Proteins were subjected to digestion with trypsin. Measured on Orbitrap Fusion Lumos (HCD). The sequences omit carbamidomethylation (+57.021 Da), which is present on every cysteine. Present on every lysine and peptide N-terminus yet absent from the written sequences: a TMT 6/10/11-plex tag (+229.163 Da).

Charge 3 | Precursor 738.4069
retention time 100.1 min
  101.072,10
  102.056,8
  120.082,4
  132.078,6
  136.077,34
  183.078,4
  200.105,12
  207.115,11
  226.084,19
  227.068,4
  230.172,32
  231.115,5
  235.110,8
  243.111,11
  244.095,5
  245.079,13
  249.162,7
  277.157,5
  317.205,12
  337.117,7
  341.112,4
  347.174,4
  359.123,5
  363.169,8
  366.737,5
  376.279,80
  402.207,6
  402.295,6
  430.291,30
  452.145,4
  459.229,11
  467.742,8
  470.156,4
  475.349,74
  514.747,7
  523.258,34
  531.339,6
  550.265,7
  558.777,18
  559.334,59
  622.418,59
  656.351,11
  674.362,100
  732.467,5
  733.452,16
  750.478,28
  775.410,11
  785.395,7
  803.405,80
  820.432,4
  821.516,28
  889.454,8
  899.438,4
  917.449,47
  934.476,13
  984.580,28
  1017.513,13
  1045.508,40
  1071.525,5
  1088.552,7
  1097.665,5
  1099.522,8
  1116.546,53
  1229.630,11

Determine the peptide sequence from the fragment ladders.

The precursor at m/z 738.4069 with charge 3+ has a neutral mass of 2212.199 Da.

Start at 19.018 (water plus a proton) and follow the y series from the C-terminus:
y1 376.279: +357.261 = K(+229.16)
y2 475.349: +99.070 = V
y3 622.418: +147.069 = F
y4 750.478: +128.060 = Q
y5 821.516: +71.038 = A
y6 984.580: +163.064 = Y
y7 1097.665: +113.085 = L/I
From the final y ion to the whole peptide (MH+): 1115.54 = a gap, not read here

Reading the b ions from the N-terminus, with a proton (1.007) as the start:
b1 317.205: +316.198 = S with the terminal +229.16
b2 430.291: +113.086 = L/I
b3 559.334: +129.043 = E
b4 674.362: +115.028 = D
b5 803.405: +129.043 = E
b6 917.449: +114.044 = N
b7 1045.508: +128.059 = Q
b8 1116.546: +71.038 = A
b9 1229.630: +113.084 = L/I

Assigned peptide SLEDENQAIYAQFVK, theoretical mass 2212.178 Da. The ladders do not distinguish L from I.

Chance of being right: 0.99
Fragment ions: Imm-Q (101.072) | Imm-E (102.056) | Imm-F (120.082) | Imm-Y (136.077) | internal QA (200.105) | internal YA-CO (207.115) | internal EN-H2O (226.084) | internal ED-H2O (227.068) | tag ion (230.172) | internal YA (235.110) | internal NQ (243.111) | internal EN (244.095) | internal ED (245.079) | internal IY-CO (249.162) | internal IY (277.157) | b(1) (317.205) | internal DEN-H2O (341.112) | internal AQF (347.174) | internal DEN (359.123) | internal YAQ (363.169) | y(1) (376.279) | a(2) (402.295) | b(2) (430.291) | y(2) (475.349) | a(3) (531.339) | b(3) (559.334) | y(3) (622.418) | b(4)-H2O (656.351) | b(4) (674.362) | y(4)-H2O (732.467) | y(4)-NH3 (733.452) | y(4) (750.478) | a(5) (775.410) | b(5)-H2O (785.395) | b(5) (803.405) | y(5) (821.516) | a(6) (889.454) | b(6)-H2O (899.438) | b(6) (917.449) | y(6) (984.580) | a(7) (1017.513) | b(7) (1045.508) | a(8) (1088.552) | y(7) (1097.665) | b(8)-NH3 (1099.522) | b(8) (1116.546) | b(9) (1229.630)